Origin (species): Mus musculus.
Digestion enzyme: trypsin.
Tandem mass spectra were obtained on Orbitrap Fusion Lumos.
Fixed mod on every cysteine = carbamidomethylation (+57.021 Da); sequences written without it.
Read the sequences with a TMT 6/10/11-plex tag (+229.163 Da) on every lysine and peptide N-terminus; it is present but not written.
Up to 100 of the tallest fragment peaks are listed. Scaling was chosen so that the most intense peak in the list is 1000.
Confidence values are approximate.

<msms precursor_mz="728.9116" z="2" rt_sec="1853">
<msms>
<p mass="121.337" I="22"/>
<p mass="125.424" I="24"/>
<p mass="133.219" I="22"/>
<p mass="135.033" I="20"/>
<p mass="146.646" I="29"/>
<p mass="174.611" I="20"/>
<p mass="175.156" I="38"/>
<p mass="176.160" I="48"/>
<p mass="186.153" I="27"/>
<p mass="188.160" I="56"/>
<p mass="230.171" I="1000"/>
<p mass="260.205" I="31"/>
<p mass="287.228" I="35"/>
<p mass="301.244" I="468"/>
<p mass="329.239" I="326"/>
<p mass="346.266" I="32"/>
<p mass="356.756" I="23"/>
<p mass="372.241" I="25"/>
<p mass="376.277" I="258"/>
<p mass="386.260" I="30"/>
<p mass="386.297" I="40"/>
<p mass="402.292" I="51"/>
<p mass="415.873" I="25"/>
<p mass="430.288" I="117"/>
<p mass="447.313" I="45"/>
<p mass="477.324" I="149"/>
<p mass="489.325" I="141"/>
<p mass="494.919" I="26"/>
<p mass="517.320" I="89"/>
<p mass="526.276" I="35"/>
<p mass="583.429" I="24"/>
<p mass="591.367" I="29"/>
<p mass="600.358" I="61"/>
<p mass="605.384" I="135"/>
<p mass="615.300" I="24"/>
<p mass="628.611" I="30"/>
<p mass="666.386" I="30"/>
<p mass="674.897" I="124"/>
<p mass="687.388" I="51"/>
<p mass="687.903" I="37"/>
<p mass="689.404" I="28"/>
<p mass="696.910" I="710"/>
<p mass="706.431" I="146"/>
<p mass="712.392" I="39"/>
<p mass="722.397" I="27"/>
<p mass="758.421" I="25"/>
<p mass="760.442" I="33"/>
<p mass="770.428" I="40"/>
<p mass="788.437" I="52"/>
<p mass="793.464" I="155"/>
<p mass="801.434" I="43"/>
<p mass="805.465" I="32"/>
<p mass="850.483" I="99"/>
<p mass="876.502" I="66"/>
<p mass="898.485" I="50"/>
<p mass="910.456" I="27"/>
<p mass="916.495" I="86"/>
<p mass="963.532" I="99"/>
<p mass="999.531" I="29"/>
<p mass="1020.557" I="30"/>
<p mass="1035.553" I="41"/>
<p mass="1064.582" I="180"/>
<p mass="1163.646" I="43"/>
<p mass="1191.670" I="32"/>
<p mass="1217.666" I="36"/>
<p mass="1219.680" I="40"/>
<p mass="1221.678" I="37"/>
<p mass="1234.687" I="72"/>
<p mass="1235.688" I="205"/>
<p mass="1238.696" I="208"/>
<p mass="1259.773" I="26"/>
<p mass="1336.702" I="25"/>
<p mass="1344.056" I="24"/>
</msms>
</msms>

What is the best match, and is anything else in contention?
VTSM[Oxidation]STQTK, 99%

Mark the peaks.
m/z 230.171: tag ion
m/z 696.910: p-CH4SO 2+
m/z 301.244: a_1
m/z 329.239: b_1
m/z 376.277: y_1
m/z 1064.582: y_8-CH4SO
m/z 793.464: y_5
m/z 477.324: y_2
m/z 706.431: y_4
m/z 489.325: a_3
m/z 605.384: y_3
m/z 430.288: b_2
m/z 963.532: y_7-CH4SO
m/z 517.320: b_3
m/z 916.495: b_7-CH4SO
m/z 876.502: y_6-CH4SO
m/z 600.358: b_4-CH4SO
m/z 788.437: b_6-CH4SO
m/z 402.292: a_2
m/z 687.388: b_5-CH4SO
m/z 689.404: y_4-NH3

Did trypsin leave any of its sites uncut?
No missed cleavages.

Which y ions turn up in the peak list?
y1, y2, y3, y4 and y5.

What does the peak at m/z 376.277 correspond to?
m/z 376.277 is due to y_1, that is, the last residue (K), charge 1+.

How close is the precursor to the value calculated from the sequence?
m/z (calc) = 728.9077; error = +5.3 ppm.